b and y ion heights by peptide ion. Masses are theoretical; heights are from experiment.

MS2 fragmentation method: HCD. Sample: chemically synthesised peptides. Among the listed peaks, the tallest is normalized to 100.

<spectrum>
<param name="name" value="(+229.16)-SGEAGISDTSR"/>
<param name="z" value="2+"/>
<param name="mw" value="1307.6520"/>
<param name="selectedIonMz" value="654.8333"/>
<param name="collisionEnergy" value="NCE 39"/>
<mz>175.119 262.151 317.202 363.199 374.224 478.226 503.266 565.258 574.303 631.325 678.342 735.363 744.409 806.400 831.441 935.443 946.468 992.464 1047.516 1134.548</mz>
<intensity>34.01 7.00 14.00 100.00 5.00 4.00 26.00 5.00 12.00 41.99 2.00 7.00 20.00 15.00 8.00 2.00 39.99 10.00 4.00 9.00</intensity>
<ann>"y1" "y2" "b1" "y3" "b2" "y4" "b3" "y5" "b4" "b5" "y6" "y7" "b6" "y8" "b7" "y9" "b8" "y10" "b9" "b10"</ann>
</spectrum>

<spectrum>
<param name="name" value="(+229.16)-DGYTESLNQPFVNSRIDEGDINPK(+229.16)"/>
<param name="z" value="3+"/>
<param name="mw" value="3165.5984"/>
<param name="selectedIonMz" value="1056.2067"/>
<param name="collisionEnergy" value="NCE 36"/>
<mz>345.197 376.276 402.219 473.328 565.282 587.371 666.330 700.456 736.899 793.920 795.372 872.504 882.404 965.515 969.481 995.488 1001.547 1029.545 1083.537 1086.566 1109.531 1116.573 1148.058 1186.624 1229.657 1234.082 1237.590 1251.145 1301.669 1334.643 1347.646 1411.712</mz>
<intensity>31.03 17.24 10.35 100.00 20.69 17.24 10.35 34.47 3.45 3.45 24.13 10.35 20.69 17.24 6.90 13.79 20.69 3.45 24.13 6.90 20.69 6.90 3.45 10.35 3.45 31.03 24.13 3.45 3.45 3.45 10.35 6.90</intensity>
<ann>"b1" "y1" "b2" "y2" "b3" "y3" "b4" "y4" "y11^2+" "y12^2+" "b5" "y6" "b6" "y15^2+" "b15^2+" "b7" "y7" "y16^2+" "b17^2+" "y17^2+" "b8" "y8" "b18^2+" "y19^2+" "y9" "b20^2+" "b9" "y20^2+" "y21^2+" "b10" "b22^2+" "y23^2+"</ann>
</spectrum>

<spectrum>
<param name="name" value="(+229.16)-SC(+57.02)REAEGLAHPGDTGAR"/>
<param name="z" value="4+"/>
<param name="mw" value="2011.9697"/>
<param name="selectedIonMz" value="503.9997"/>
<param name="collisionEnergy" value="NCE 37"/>
<mz>175.119 246.156 303.178 317.171 317.202 337.167 381.692 404.225 417.210 477.233 481.732 510.243 519.252 537.258 566.785 576.274 602.303 633.334 670.833 673.326 762.377 810.385 833.414 881.422 962.456 1019.478 1132.562 1203.599</mz>
<intensity>30.00 2.00 12.00 4.00 3.00 25.00 4.00 100.00 3.00 5.00 24.00 79.00 26.00 1.00 79.00 100.00 41.99 2.00 4.00 70.02 2.00 2.00 1.00 1.00 7.00 23.00 16.00 15.00</intensity>
<ann>"y1" "y2" "y3" "b3^2+" "b1" "y7^2+" "b4^2+" "y4" "b5^2+" "b2" "b6^2+" "b7^2+" "y5" "b13^3+" "b8^2+" "y6" "b9^2+" "b3" "b10^2+" "y7" "b4" "y8" "b5" "y9" "b6" "b7" "b8" "b9"</ann>
</spectrum>

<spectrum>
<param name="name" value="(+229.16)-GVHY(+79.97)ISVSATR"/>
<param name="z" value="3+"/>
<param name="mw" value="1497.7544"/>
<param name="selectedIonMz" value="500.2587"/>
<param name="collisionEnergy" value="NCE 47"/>
<mz>175.119 262.163 276.167 287.192 347.204 383.678 386.260 434.236 483.736 523.319 533.304 620.336 733.420 766.349 976.450</mz>
<intensity>42.99 39.99 4.00 30.00 4.00 16.00 100.00 16.00 2.00 45.00 7.00 21.00 7.00 2.00 1.00</intensity>
<ann>"y1" "b3^2+" "y2" "b1" "y3" "b4^2+" "b2" "y4" "b6^2+" "b3" "y5" "y6" "y7" "b4" "y8"</ann>
</spectrum>

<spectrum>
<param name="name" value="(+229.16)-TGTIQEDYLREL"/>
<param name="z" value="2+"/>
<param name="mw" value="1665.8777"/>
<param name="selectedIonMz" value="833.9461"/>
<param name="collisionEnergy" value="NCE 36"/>
<mz>132.102 261.145 331.218 388.239 417.246 489.287 530.330 602.371 693.393 703.878 730.430 768.399 808.420 859.472 937.463 974.499 1065.521 1137.562 1178.605 1250.647 1279.653 1336.674</mz>
<intensity>1.00 2.00 21.00 12.00 9.00 33.01 7.00 32.01 100.00 24.00 21.00 13.00 16.00 15.00 7.00 79.98 11.00 18.01 8.00 6.00 4.00 18.01</intensity>
<ann>"y1" "y2" "b1" "b2" "y3" "b3" "y4" "b4" "y5" "b10^2+" "b5" "b11^2+" "y6" "b6" "y7" "b7" "y8" "b8" "y9" "b9" "y10" "y11"</ann>
</spectrum>

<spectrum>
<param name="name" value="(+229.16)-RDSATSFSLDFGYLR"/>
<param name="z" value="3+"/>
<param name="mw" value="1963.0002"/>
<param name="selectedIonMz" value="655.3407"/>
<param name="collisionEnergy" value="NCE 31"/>
<mz>175.119 251.153 288.203 294.669 330.187 380.711 386.271 424.227 442.237 451.266 497.761 501.298 508.288 541.277 597.819 655.333 659.367 728.867 757.378 760.415 770.383 838.910 847.447 883.467 970.499 994.516 1081.548 1117.568 1204.600 1305.647 1309.659 1463.717 1513.748</mz>
<intensity>2.79 1.46 0.12 0.29 0.33 0.71 0.12 1.58 0.08 0.29 1.75 0.21 1.63 3.37 1.12 100.00 0.17 0.67 1.92 0.33 4.17 1.17 0.75 2.12 3.12 0.42 0.58 0.75 0.58 0.21 0.25 0.42 0.08</intensity>
<ann>"y1" "b2^2+" "y2" "b3^2+" "b4^2+" "b5^2+" "b1" "b6^2+" "y7^2+" "y3" "b7^2+" "b2" "y4" "b8^2+" "b9^2+" "b10^2+" "b4" "b11^2+" "b12^2+" "b5" "y6" "b13^2+" "b6" "y7" "y8" "b7" "b8" "y9" "y10" "y11" "b10" "y13" "b12"</ann>
</spectrum>

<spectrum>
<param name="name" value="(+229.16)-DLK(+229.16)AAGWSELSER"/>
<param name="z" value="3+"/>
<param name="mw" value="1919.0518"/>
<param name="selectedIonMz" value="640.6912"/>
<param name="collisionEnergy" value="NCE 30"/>
<mz>175.119 345.197 408.273 443.792 479.310 504.278 507.821 600.861 644.377 708.898 765.440 788.438 808.956 873.477</mz>
<intensity>100.00 50.00 37.50 37.50 62.50 37.50 37.50 37.50 25.00 75.00 25.00 25.00 12.50 25.00</intensity>
<ann>"y1" "b1" "b3^2+" "b4^2+" "b5^2+" "y4" "b6^2+" "b7^2+" "b8^2+" "b9^2+" "b10^2+" "y12^2+" "b11^2+" "b12^2+"</ann>
</spectrum>

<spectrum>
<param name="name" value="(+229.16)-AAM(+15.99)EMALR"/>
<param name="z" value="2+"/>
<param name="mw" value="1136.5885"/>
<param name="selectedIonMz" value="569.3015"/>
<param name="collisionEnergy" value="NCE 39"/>
<mz>175.119 288.203 301.207 359.240 372.244 490.281 519.280 619.323 648.322 779.363 850.400 963.484</mz>
<intensity>100.00 5.00 29.00 4.00 17.00 38.99 5.00 11.00 22.00 9.00 12.00 3.00</intensity>
<ann>"y1" "y2" "b1" "y3" "b2" "y4" "b3" "y5" "b4" "b5" "b6" "b7"</ann>
</spectrum>

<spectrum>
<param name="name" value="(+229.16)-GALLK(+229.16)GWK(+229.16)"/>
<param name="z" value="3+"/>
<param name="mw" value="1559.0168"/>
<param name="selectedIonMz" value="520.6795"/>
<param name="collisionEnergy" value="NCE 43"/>
<mz>287.192 358.229 376.276 471.313 488.821 499.842 545.363 562.355 584.397 592.881 601.905 619.377 637.423 976.634</mz>
<intensity>35.01 74.02 66.02 99.02 24.00 18.99 24.00 26.00 48.00 13.00 48.00 100.00 15.00 10.00</intensity>
<ann>"b1" "b2" "y1" "b3" "y4^2+" "b6^2+" "y5^2+" "y2" "b4" "b7^2+" "y6^2+" "y3" "y7^2+" "y4"</ann>
</spectrum>

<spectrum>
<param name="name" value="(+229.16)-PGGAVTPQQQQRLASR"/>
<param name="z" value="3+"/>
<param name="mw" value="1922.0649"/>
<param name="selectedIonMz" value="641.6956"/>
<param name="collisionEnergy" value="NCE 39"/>
<mz>175.119 262.151 333.188 441.266 446.272 512.303 606.334 611.371 712.419 798.932 874.984</mz>
<intensity>88.87 11.11 22.22 22.22 22.22 77.78 22.22 100.00 100.00 11.11 33.33</intensity>
<ann>"y1" "y2" "y3" "b3" "y4" "b4" "y10^2+" "b5" "b6" "y15^2+" "b15^2+"</ann>
</spectrum>